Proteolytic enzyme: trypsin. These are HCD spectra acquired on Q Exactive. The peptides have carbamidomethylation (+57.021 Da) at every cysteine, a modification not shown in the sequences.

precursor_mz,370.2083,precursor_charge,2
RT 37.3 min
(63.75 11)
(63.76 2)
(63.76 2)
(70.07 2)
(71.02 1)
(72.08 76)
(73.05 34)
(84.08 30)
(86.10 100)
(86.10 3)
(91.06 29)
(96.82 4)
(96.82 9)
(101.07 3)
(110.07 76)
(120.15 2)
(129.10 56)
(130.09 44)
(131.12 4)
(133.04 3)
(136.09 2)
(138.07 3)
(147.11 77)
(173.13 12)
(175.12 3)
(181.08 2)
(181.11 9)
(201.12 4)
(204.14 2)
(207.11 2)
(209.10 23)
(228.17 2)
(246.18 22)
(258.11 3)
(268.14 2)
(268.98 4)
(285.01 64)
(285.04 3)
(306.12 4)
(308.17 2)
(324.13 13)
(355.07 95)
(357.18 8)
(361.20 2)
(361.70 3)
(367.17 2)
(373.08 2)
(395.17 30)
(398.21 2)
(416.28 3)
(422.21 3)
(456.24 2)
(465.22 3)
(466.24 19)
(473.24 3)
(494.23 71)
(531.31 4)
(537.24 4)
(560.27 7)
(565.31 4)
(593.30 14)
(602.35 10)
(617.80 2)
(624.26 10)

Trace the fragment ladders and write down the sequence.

The uncharged mass of the precursor at m/z 370.2083 (2+) is 738.402 Da.

Reading from the C-terminal end, the y series starts at water plus a proton (19.018):
y1 147.11: +128.09 = K
y2 246.18: +99.07 = V
y4 416.28: +170.10 = perhaps A + V, or G + L/I (order unknown)
y5 531.31: +115.03 = D
y6 602.35: +71.04 = A
Delta mass, final y ion to intact peptide (MH+): 137.06 = H

The b series goes from the N-terminus, and its starting value is a proton (1.007):
b2 209.10: +208.09 = perhaps A + H (order unknown)
b3 324.13: +115.03 = D
b4 395.17: +71.04 = A
b5 494.23: +99.06 = V
b6 593.30: +99.07 = V
Last b ion to MH+ minus water: 128.10 = K

With a calculated mass of 738.402 Da, HADAVVK is the matched peptide.

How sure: confident, 99%
Peak labels: 147.11 is y1+, 246.18 is y2+, 416.28 is y4+, 531.31 is y5+, 602.35 is y6+, 209.10 is b2+, 324.13 is b3+, 395.17 is b4+, 494.23 is b5+, 593.30 is b6+, 129.10 is y1-H2O+, 130.09 is y1-NH3+, 228.17 is y2-H2O+, 306.12 is b3-H2O+, 181.11 is a2+, 367.17 is a4+, 466.24 is a5+, 565.31 is a6+, 361.20 is precursor-H2O++, 258.11 is int. ADA, 357.18 is int. ADAV, 72.08 is imm. V, 84.08 is imm. K-NH3, 110.07 is imm. H